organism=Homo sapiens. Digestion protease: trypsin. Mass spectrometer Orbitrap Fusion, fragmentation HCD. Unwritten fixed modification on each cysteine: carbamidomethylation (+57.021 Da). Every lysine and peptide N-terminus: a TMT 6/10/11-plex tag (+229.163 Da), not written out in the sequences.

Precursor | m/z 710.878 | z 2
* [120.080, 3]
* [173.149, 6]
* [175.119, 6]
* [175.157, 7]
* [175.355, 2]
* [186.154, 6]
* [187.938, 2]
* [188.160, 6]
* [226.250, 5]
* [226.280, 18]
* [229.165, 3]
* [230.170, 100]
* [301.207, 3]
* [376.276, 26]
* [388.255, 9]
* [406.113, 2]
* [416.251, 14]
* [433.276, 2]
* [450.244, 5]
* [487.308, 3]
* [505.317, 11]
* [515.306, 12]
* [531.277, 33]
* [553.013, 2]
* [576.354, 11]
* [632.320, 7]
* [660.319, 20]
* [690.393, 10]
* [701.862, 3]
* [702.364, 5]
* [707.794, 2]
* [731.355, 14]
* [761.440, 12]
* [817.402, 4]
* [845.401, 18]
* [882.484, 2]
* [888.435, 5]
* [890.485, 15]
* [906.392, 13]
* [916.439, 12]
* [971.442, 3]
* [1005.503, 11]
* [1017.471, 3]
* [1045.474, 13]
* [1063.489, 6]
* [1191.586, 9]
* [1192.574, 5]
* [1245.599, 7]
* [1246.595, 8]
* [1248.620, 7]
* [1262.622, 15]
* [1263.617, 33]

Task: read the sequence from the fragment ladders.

For precursor m/z 710.878 and charge 2+: neutral mass 1419.741 Da.

y-ion ladder, read starting at the C-terminus, from H2O plus a proton (19.018):
y1 376.276: +357.258 = K(+229.16)
y2 505.317: +129.041 = E
y3 576.354: +71.037 = A
y4 690.393: +114.039 = N
y5 761.440: +71.047 = A
y6 890.485: +129.045 = E
y7 1005.503: +115.018 = D
Delta (MH+ - last y): 415.25 = W with the terminal +229.16

Series: b; read from: N-terminus; start: a proton (1.007):
b1 416.251: +415.244 = W with the terminal +229.16
b2 531.277: +115.026 = D
b3 660.319: +129.042 = E
b4 731.355: +71.036 = A
b5 845.401: +114.046 = N
b6 916.439: +71.038 = A
b7 1045.474: +129.035 = E
How far from the last b ion to MH+ minus water? 357.26 = K(+229.16)

The peptide in the match is WDEANAEK, at 1419.740 Da by calculation.

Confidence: secure, 99%
Ion assignments: cleaved tag at 230.170 | y1 at 376.276 | a1 at 388.255 | b1 at 416.251 | y2-H2O at 487.308 | y2 at 505.317 | b2 at 531.277 | y3 at 576.354 | a3 at 632.320 | b3 at 660.319 | y4 at 690.393 | precursor-H2O++ at 701.862 | precursor-NH3++ at 702.364 | b4 at 731.355 | y5 at 761.440 | a5 at 817.402 | b5 at 845.401 | a6 at 888.435 | y6 at 890.485 | b6 at 916.439 | y7 at 1005.503 | b7 at 1045.474